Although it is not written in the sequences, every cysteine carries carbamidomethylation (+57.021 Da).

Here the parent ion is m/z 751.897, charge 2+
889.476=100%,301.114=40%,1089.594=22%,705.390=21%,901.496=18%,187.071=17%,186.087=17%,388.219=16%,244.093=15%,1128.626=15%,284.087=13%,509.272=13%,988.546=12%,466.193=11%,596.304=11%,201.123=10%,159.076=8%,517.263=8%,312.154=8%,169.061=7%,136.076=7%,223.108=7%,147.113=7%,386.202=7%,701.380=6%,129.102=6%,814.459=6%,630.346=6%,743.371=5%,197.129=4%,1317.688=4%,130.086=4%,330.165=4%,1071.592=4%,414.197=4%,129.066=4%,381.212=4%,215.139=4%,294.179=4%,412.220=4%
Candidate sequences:
* GQDITVPSPVSQFK (99%)
Molecular formula: C67H107N17O22
Matched intensity: 71%
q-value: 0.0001
Neutral mass: 1501.779 Da
Order not fixed by the main ion series: G1-Q2, P7-S8, P9-V10, S11-Q12
Fragment assignments: 129.102: y1-H2O; 130.086: y1-NH3; 147.113: y1; 169.061: b2-NH3; 186.087: b2; 197.129: int. VP; 201.123: int. TV; 215.139: int. IT; 244.093: int. QD; 284.087: b3-NH3; 294.179: y2; 301.114: b3; 312.154: int. DIT-H2O; 330.165: int. DIT; 381.212: int. VPSP; 386.202: a4; 412.220: int. PVSQ; 414.197: b4; 509.272: y4; 596.304: b6-H2O; 705.390: y6; 889.476: y8; 988.546: y9; 1071.592: y10-H2O; 1089.594: y10

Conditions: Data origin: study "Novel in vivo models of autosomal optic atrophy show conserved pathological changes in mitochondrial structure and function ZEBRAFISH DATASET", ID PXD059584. The material is from Danio rerio. Experimental condition: material: larval heads. Digestion: trypsin. MS instrument: Q Exactive. The peak lists were processed by MaxQuant, which moves fragments of known charge to their 1+ m/z.